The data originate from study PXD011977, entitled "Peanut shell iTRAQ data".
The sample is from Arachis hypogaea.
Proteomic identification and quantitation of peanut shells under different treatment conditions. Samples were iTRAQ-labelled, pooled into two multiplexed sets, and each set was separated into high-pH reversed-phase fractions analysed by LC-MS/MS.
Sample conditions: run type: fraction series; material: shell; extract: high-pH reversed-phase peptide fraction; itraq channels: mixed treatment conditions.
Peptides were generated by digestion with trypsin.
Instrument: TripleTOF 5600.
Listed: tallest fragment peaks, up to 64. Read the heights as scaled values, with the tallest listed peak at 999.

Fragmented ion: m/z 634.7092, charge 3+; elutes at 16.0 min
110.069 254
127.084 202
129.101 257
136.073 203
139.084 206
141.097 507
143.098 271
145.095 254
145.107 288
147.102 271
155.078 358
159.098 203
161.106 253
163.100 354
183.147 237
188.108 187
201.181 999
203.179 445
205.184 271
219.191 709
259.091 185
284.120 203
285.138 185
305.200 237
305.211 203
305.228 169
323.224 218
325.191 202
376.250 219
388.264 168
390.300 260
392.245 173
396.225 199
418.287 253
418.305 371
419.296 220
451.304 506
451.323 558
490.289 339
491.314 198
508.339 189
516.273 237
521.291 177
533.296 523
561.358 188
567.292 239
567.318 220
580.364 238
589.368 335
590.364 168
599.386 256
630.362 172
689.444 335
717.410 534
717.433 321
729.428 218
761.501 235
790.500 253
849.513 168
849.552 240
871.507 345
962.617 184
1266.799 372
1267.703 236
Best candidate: [+304.2054]-GQVQPGLGAPLEK[+304.2054] (confidence 0.99)
Molecular formula: C71[13C]14H144N22[15N]2O24
Theoretical neutral mass: 1901.1196 Da
Share of listed intensity explained: 15%
Backbone bonds with an ion: 7 of 12
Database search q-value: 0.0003
Neutral mass: 1901.106 Da
What each peak is:
y1: 451.323
b4: 717.410
b6: 871.507
b2: 490.289
b3: 589.368
y4: 790.500
y2: 580.364
a3: 561.358